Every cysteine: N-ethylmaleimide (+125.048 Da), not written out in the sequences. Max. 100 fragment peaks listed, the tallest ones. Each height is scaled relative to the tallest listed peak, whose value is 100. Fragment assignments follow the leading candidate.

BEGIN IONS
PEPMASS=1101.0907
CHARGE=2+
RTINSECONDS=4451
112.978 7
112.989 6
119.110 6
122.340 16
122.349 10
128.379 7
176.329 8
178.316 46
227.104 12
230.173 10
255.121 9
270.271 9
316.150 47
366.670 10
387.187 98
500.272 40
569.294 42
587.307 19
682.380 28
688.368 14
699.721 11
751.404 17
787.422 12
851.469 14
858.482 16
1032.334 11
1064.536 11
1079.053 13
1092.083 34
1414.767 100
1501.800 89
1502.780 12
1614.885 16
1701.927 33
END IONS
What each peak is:
688.368,y7
858.482,y9 +GL
1414.767,y15
1501.800,y16 +S
751.404,y16++
1614.885,y17 +L
1701.927,y18 +S
851.469,y18++
316.150,b3 +[+42.0106]-TTA
387.187,b4 +A
500.272,b5 +L
587.307,b6 +S
787.422,b8 +LS
227.104,b2-H2O
569.294,b6-H2O
682.380,b7-H2O
1092.083,precursor-H2O++
Potential peptides: {"[+42.0106]-TTAALSLSPTSASLGLGRPSSGK": "very likely, 90%"}
PTMs: acetylation on the N-terminus
Theoretical neutral mass: 2200.1699 Da
Error: -1.4 ppm
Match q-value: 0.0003
Order not shown by the fragments: T1-A3, P9-L14, G15-L16, G17-K23

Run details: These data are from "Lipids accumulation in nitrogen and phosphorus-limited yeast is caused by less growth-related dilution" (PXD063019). The study's record names Yarrowia lipolytica and Rhodotorula toruloides. Conditions of this sample: strain: IFO0880; material: cells; method: label-free data-dependent acquisition, Orbitrap Fusion Lumos. Peptides were produced with trypsin as the protease. These are HCD spectra.